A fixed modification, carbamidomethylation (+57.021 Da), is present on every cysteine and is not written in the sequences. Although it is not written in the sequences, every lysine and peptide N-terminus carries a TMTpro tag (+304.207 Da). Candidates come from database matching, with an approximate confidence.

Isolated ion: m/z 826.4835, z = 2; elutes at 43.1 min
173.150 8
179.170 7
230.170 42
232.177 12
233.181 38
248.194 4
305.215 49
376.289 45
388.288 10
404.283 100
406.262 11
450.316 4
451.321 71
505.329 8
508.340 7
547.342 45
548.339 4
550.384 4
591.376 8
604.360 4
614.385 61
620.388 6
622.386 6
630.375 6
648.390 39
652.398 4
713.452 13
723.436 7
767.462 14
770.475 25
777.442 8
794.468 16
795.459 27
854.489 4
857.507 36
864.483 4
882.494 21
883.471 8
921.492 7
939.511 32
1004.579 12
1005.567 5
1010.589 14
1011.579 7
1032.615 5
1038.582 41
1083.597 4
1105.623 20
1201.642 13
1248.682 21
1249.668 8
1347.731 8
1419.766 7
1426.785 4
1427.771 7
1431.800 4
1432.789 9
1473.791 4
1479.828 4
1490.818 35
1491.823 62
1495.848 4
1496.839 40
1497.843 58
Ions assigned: {"305.215": "cleaved tag", "376.289": "a1", "404.283": "b1", "451.321": "y1", "547.342": "b2", "614.385": "y2", "630.375": "b3-H2O", "648.390": "b3", "713.452": "y3", "767.462": "a4", "770.475": "y4", "777.442": "b4-H2O", "795.459": "b4", "857.507": "y5", "864.483": "b5-H2O", "882.494": "b5", "939.511": "b6", "1004.579": "y6", "1010.589": "a7", "1038.582": "b7", "1105.623": "y7", "1201.642": "b8", "1248.682": "y8"}
Peptide call: VE[+14.0157]TFSGVYK
Match confidence: 90%
Next best: none
Mods: methylation on E2
Chemical formula: C65[13C]14H124N12[15N]4O21
Calculated monoisotopic mass: 1650.9478 Da
Precursor error: +2.8 ppm
Explained intensity: 59%
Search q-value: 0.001
Protein: Small ribosomal subunit protein eS7 (RPS7, P62081)
Precursor neutral mass: 1650.952 Da
Order not shown by the fragments: none

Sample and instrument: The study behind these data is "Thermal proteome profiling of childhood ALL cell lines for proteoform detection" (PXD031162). The sample was prepared from Homo sapiens. Proteins were digested with trypsin. These are HCD spectra acquired on Q Exactive HF.